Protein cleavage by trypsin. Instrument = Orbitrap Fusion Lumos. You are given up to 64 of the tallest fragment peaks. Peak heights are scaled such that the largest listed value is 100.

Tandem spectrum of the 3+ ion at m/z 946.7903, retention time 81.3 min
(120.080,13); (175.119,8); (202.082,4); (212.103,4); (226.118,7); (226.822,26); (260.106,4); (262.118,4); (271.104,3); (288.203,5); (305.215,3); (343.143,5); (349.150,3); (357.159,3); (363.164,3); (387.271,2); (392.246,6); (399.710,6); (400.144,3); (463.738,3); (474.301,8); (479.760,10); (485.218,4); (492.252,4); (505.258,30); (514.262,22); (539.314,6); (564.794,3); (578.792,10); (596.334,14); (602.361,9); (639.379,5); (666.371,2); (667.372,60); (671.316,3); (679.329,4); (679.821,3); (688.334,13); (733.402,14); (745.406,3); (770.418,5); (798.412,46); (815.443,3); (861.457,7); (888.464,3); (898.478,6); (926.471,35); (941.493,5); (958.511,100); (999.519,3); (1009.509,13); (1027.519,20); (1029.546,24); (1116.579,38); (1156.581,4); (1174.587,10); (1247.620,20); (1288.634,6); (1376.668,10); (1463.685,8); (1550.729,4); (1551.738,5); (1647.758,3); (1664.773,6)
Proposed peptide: [TMTpro]-SFGAMQTFNSSEMSAPQMQSVLR
Est. probability: 99%
Elemental formula: C114[13C]7H193N31[15N]2O39S3
Calculated mass: 2837.3471 Da
Error: +0.7 ppm
Bond coverage: 22 of 22
Measured neutral mass: 2837.349 Da
Residues whose order the peaks leave open: none
Labelled peaks: y1 = 175.119 | y2 = 288.203 | y3 = 387.271 | y4 = 474.301 | y5 = 602.361 | y6 = 733.402 | y7 = 861.457 | y8 = 958.511 | y8^2+ = 479.760 | y9 = 1029.546 | y10 = 1116.579 | y11 = 1247.620 | y12 = 1376.668 | y13 = 1463.685 | y14 = 1550.729 | y15 = 1664.773 | b1 = 392.246 | b2 = 539.314 | b3 = 596.334 | b4 = 667.372 | b5 = 798.412 | b6 = 926.471 | b7 = 1027.519 | b8 = 1174.587 | b9 = 1288.634 | y8-NH3 = 941.493 | y15-NH3 = 1647.758 | b7-H2O = 1009.509 | b8-H2O = 1156.581 | a4 = 639.379 | a5 = 770.418 | a6 = 898.478 | a7 = 999.519 | internal NS = 202.082 | internal PQ = 226.118 | internal MQ = 260.106 | internal FN = 262.118 | internal FNS = 349.150 | internal PQM = 357.159 | internal TFN = 363.164 | internal PQMQ = 485.218 | internal PQMQSV = 671.316 | immonium F = 120.080 | cleaved tag = 305.215 | y14 iso1 = 1551.738